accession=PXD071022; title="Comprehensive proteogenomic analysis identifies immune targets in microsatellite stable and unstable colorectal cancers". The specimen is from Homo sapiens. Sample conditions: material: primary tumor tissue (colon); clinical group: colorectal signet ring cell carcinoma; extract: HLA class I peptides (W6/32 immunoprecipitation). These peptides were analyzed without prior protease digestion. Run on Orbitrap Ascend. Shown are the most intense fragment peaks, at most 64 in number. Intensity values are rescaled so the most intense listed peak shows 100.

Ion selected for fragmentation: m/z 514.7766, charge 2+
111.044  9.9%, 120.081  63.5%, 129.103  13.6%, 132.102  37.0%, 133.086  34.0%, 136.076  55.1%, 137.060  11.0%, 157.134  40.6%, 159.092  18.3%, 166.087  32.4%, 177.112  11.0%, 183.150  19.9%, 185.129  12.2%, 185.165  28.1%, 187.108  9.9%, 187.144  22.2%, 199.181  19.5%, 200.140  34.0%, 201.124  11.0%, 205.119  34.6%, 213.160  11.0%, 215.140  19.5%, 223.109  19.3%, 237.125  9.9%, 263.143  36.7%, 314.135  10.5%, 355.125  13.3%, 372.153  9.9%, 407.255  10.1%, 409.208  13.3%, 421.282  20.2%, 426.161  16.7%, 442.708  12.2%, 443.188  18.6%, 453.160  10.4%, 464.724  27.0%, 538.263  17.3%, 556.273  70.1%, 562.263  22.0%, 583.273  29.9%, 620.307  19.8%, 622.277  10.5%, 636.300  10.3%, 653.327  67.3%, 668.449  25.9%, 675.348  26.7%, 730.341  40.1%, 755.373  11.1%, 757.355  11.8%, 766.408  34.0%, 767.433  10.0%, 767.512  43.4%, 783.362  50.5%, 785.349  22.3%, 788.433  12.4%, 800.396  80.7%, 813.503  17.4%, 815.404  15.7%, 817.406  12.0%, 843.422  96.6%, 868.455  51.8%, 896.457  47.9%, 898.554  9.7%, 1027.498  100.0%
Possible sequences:
1) QENALPLML (0.99)
Modified residues: none | Elemental formula: C45H77N11O14S | Theoretical neutral mass: 1027.5372 Da | Explained intensity: 19% | Backbone bonds with an ion: 6 of 8 | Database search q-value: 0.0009 | Protein: ATP-dependent RNA helicase DDX19B (DDX19B, Q9UMR2) | Residues: 119-127 | Organism: Homo sapiens
Fragment assignments:
111.044  9.9% = ?, 120.081  63.5% = ?, 129.103  13.6% = ?, 132.102  37.0% = y1, 133.086  34.0% = ?, 136.076  55.1% = ?, 137.060  11.0% = ?, 157.134  40.6% = ?, 159.092  18.3% = ?, 166.087  32.4% = ?, 177.112  11.0% = ?, 183.150  19.9% = ?, 185.129  12.2% = ?, 185.165  28.1% = ?, 187.108  9.9% = ?, 187.144  22.2% = ?, 199.181  19.5% = ?, 200.140  34.0% = ?, 201.124  11.0% = ?, 205.119  34.6% = ?, 213.160  11.0% = ?, 215.140  19.5% = ?, 223.109  19.3% = ?, 237.125  9.9% = ?, 263.143  36.7% = y2, 314.135  10.5% = ?, 355.125  13.3% = b3-NH3, 372.153  9.9% = b3, 407.255  10.1% = ?, 409.208  13.3% = ?, 421.282  20.2% = ?, 426.161  16.7% = b4-NH3, 442.708  12.2% = ?, 443.188  18.6% = b4, 453.160  10.4% = ?, 464.724  27.0% = ?, 538.263  17.3% = b5-H2O, 556.273  70.1% = b5, 562.263  22.0% = ?, 583.273  29.9% = ?, 620.307  19.8% = ?, 622.277  10.5% = ?, 636.300  10.3% = b6-NH3, 653.327  67.3% = b6, 668.449  25.9% = ?, 675.348  26.7% = ?, 730.341  40.1% = ?, 755.373  11.1% = ?, 757.355  11.8% = ?, 766.408  34.0% = b7, 767.433  10.0% = ?, 767.512  43.4% = ?, 783.362  50.5% = ?, 785.349  22.3% = ?, 788.433  12.4% = ?, 800.396  80.7% = ?, 813.503  17.4% = ?, 815.404  15.7% = ?, 817.406  12.0% = ?, 843.422  96.6% = ?, 868.455  51.8% = ?, 896.457  47.9% = ?, 898.554  9.7% = ?, 1027.498  100.0% = ?